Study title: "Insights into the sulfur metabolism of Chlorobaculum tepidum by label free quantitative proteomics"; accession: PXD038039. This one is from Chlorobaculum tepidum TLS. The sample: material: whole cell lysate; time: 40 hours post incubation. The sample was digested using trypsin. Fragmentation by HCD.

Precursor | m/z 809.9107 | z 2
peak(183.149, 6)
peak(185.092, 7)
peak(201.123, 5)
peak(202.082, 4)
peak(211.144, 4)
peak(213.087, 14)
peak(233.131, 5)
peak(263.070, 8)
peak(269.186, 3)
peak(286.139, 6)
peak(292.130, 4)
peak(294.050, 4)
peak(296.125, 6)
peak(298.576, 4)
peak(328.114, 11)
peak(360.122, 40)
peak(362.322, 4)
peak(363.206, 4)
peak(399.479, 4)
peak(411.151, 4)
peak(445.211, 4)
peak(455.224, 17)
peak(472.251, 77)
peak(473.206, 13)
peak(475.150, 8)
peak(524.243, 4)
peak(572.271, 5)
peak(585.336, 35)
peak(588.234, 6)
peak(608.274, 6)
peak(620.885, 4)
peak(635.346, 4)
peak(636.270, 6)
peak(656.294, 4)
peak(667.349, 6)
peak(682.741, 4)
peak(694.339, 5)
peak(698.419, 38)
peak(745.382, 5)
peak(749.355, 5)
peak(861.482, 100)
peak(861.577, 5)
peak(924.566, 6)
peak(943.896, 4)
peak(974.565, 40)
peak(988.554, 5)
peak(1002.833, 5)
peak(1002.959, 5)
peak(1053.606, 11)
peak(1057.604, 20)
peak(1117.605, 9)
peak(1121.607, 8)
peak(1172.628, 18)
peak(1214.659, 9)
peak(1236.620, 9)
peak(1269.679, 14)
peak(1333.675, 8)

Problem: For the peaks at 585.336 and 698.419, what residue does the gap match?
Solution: With a residue mass of 113.084, leucine or isoleucine (L/I) matches the gap of 113.083.

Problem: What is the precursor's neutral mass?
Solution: Neutral mass = 2 × (m/z − 1.00728) = 1617.807 Da.

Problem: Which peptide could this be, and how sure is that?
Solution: GLDPDM[Oxidation]IYLLPAER (0.99)

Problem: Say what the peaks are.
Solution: int(LP-CO) (183.149), int(DP-CO) (185.092), int(LP) (211.144), int(DP) (213.087), int(DM[Oxidation]) (263.070), b3 (286.139), int(DPD) (328.114), int(PDM[Oxidation]) (360.122), y4-NH3 (455.224), y4 (472.251), int(PDM[Oxidation]I) (473.206), int(DPDM[Oxidation]) (475.150), y5 (585.336), y11-CH4SO++ (635.346), int(PDM[Oxidation]IY) (636.270), y11++ (667.349), b7-CH4SO (694.339), y6 (698.419), int(PDM[Oxidation]IYL) (749.355), y7 (861.482), y8 (974.565), y9-CH4SO (1057.604), y9 (1121.607), y10-CH4SO (1172.628), y10 (1236.620), y11-CH4SO (1269.679), y11 (1333.675)

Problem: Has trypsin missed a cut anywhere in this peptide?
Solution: Count: 0.

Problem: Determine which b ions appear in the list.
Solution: b3.

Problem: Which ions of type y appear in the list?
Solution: y4, y5, y6, y7, y8, y9, y10 and y11.